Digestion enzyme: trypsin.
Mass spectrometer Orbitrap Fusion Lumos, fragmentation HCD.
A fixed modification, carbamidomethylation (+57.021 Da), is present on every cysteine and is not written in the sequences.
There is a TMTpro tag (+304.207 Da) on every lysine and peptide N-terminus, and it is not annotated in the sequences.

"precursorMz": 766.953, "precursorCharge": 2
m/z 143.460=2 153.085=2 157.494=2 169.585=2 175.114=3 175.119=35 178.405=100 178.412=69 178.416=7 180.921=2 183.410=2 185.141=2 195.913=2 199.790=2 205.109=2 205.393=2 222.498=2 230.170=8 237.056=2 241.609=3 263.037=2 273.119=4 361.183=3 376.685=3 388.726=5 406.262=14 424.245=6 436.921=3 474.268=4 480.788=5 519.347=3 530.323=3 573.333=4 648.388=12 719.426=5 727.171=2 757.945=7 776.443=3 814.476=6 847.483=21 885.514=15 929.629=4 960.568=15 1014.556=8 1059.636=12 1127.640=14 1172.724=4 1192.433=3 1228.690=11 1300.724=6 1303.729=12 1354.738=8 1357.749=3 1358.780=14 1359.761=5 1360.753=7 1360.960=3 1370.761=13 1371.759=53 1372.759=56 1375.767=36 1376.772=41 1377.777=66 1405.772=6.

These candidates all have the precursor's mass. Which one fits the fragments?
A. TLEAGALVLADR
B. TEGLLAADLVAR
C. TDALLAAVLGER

Option A. Ion types: b and y; matched: 18 for A, 6 for B and 10 for C.

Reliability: 99%
Peak identities: 175.119 y1 | 361.183 y3 | 474.268 y4 | 573.333 y5 | 814.476 y8 | 885.514 y9 | 1014.556 y10 | 1127.640 y11 | 406.262 b1 | 519.347 b2 | 648.388 b3 | 719.426 b4 | 776.443 b5 | 847.483 b6 | 960.568 b7 | 1059.636 b8 | 1172.724 b9 | 1358.780 b11 | 273.119 y2-NH3 | 757.945 precursor-H2O++